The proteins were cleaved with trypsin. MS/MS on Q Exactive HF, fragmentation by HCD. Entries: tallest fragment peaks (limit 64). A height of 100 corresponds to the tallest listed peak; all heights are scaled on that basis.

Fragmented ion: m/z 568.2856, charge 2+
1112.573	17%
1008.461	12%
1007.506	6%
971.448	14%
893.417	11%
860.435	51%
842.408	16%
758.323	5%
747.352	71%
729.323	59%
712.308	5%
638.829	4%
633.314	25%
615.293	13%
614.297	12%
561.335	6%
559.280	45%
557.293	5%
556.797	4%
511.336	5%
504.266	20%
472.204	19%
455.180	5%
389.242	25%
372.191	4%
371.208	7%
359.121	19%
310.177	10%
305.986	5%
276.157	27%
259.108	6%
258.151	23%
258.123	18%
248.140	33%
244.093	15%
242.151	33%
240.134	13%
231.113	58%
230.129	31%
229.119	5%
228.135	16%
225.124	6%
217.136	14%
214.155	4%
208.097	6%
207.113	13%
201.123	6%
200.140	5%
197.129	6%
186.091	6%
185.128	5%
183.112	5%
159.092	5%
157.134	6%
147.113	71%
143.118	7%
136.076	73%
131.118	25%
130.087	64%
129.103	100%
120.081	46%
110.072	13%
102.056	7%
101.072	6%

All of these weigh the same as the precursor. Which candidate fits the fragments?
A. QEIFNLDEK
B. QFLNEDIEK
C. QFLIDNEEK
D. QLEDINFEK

B
How many b and y ions match? 4 for A, 8 for B, 6 for C and 5 for D.

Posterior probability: 0.99
What each peak is: 101.072 = a1; 102.056 = imm. E; 120.081 = imm. F; 129.103 = y1-H2O; 130.087 = y1-NH3; 147.113 = y1; 200.140 = int(LN-CO); 201.123 = int(DI-CO); 228.135 = int(LN); 229.119 = int(DI); 244.093 = int(NE); 248.140 = a2; 258.123 = b2-H2O; 259.108 = b2-NH3; 276.157 = y2; 359.121 = int(NED); 371.208 = b3-H2O; 372.191 = b3-NH3; 389.242 = y3; 472.204 = int(LNED); 504.266 = y4; 559.280 = precursor-H2O^2+; 614.297 = b5-H2O; 615.293 = y5-H2O; 633.314 = y5; 729.323 = b6-H2O; 747.352 = y6; 842.408 = b7-H2O; 860.435 = y7; 971.448 = b8-H2O; 1007.506 = y8